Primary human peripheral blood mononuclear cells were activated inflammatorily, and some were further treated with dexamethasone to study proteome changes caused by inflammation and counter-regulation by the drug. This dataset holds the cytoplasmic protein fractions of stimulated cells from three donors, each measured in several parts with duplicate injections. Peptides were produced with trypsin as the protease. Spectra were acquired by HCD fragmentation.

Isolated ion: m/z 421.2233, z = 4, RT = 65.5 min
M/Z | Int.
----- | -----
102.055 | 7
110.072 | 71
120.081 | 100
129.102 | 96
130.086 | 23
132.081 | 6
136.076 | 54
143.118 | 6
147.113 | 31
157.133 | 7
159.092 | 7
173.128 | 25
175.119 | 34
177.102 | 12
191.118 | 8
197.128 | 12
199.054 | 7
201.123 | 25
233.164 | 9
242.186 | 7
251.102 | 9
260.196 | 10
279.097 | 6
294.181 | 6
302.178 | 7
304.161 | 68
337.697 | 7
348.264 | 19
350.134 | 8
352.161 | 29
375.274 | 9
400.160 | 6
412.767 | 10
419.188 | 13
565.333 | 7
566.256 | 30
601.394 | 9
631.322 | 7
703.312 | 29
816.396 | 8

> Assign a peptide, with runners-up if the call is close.
KLKDYAFIHFDER (confidence 99%)

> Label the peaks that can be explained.
102.06 Imm-E, 110.07 Imm-H, 120.08 Imm-F, 136.08 Imm-Y, 175.12 y1, 242.19 b2, 251.10 internal DY-28, 279.10 internal DY, 304.16 y2, 350.13 internal DYA, 352.16 y5(2+), 400.16 internal HFD, 419.19 y3, 566.26 y4, 703.31 y5, 816.40 y6